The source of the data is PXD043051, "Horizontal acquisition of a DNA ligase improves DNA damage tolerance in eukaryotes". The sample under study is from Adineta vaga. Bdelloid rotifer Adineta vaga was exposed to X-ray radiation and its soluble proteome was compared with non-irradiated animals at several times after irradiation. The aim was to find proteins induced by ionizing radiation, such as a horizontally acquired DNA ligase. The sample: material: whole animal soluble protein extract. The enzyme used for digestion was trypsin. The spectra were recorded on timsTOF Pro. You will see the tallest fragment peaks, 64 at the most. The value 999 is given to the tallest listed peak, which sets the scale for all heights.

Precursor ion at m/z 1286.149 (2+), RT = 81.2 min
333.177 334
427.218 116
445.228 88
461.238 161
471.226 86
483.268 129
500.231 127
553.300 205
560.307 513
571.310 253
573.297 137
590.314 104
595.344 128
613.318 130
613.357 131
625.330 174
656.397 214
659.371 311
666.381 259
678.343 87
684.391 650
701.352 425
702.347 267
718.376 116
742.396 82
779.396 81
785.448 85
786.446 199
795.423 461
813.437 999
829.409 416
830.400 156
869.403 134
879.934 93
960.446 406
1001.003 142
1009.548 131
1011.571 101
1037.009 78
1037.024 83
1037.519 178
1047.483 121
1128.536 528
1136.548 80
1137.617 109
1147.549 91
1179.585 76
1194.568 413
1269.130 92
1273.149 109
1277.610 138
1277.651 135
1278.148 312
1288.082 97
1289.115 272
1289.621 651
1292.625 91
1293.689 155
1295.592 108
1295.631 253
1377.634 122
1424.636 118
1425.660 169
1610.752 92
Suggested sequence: LTVADALEPVQFNDGDNIVVQGEK (0.90)
Mods: none
Formula: C112H179N29O40
Theoretical neutral mass: 2570.2864 Da
Bonds covered: 9 of 23
Precursor neutral mass: 2570.283 Da
Residues the ladder does not order: L1-A6, P9-V10, F12-I18, G22-K24
Interpreted peaks: 333.177 is y3+ +GEK; 461.238 is y4+ +Q; 560.307 is y5+ +V; 659.371 is y6+ +V; 879.934 is y16++; 1001.003 is y18++ +LE; 571.310 is b6+; 684.391 is b7+ +L; 813.437 is b8+ +E; 1009.548 is b10+ +PV; 1137.617 is b11+ +Q; 553.300 is b6-H2O+; 666.381 is b7-H2O+; 795.423 is b8-H2O+; 656.397 is a7+; 1277.651 is parent-NH3++; 1278.148 is parent-NH3++ iso1